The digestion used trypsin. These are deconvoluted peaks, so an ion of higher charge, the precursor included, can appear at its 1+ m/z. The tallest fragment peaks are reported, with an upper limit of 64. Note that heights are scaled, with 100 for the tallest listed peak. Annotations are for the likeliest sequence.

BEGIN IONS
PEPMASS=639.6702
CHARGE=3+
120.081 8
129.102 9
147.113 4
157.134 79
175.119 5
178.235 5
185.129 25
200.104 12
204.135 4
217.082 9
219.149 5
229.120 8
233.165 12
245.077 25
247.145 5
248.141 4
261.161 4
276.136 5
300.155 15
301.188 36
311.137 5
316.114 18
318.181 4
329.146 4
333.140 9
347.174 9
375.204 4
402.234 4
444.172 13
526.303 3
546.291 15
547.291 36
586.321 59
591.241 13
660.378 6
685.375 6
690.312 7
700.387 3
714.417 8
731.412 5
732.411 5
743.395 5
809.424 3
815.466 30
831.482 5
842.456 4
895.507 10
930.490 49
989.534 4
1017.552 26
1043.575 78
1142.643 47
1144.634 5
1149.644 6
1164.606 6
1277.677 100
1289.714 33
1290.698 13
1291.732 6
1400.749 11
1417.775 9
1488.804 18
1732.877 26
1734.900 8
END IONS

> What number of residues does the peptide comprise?
18 residues.

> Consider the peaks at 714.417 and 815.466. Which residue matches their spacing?
Measured gap 101.049 versus residue mass 101.048: a match to threonine (T).

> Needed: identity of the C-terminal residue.
K (lysine).

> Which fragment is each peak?
y1 +K = 147.11, y2 +G = 204.14, y3 +P = 301.19, y4 +T = 402.23, y6 +PS = 586.32, y7 +K = 714.42, y8 +T = 815.47, y9 +D = 930.49, y10 +I = 1043.58, y11 +V = 1142.64, y12 +F = 1289.71, y13 +Q = 1417.78, y14 +A = 1488.80, y15^2+ +E = 809.42, y16 +D = 1732.88, b2 +AL = 185.13, b3 +D = 300.16, y1-18 = 129.10, y13-17 = 1400.75, y13-18^2+ = 700.39, a2 = 157.13, internal-AQ = 200.10, internal-DT = 217.08, internal-FV-28 = 219.15, internal-LD = 229.12, internal-DE = 245.08, internal-FV = 247.15, internal-QF-28 = 248.14, internal-QF = 276.14, internal-EAQ-18 = 311.14, internal-DEA = 316.11, internal-EAQ = 329.15, internal-AQF = 347.17, internal-QFV = 375.20, internal-DEAQ = 444.17, imm F = 120.08

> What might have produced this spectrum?
ALDEAQFVIDTKPSTPGK - very strong

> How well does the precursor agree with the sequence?
That is an error of -0.2 ppm, since the calculated m/z is 639.6703.